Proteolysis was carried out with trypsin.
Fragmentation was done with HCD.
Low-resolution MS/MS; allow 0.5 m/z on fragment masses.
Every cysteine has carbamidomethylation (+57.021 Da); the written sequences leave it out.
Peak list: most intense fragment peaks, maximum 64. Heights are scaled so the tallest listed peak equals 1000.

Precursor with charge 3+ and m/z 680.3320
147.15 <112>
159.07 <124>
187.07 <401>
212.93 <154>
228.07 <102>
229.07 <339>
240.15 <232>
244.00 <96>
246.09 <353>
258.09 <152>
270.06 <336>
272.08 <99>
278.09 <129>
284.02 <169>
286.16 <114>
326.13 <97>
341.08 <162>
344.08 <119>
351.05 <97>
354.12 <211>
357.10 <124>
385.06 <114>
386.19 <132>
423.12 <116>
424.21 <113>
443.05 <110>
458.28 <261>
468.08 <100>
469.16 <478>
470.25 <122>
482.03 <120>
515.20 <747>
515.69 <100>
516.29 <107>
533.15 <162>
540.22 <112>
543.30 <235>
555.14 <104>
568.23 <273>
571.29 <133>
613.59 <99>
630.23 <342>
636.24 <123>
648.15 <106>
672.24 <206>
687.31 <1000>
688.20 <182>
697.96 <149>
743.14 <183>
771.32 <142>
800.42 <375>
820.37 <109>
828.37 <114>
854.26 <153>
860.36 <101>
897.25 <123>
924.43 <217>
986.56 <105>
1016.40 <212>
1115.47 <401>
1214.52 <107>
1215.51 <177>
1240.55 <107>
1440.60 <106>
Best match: [-17.0265]-QELDVEKVEGELGDGPDVK - 0.99
Intensity explained: 52%
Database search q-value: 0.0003
Order not fixed by the main ion series: Q1-L3, G10-E11, P16-D17
Ions assigned:
mz,ion
147.15,y1
229.07,y2-NH3
246.09,y2
258.09,y5++
326.13,a3
344.08,y7++ or y3-NH3
354.12,b3
458.28,y4
469.16,b4
470.25,b4 isotope
515.20,y5
540.22,a5
568.23,b5
630.23,y6
672.24,y13++
687.31,y7
688.20,y7 isotope
800.42,y8
897.25,b17++
924.43,b8
986.56,y10
1115.47,y11
1214.52,y12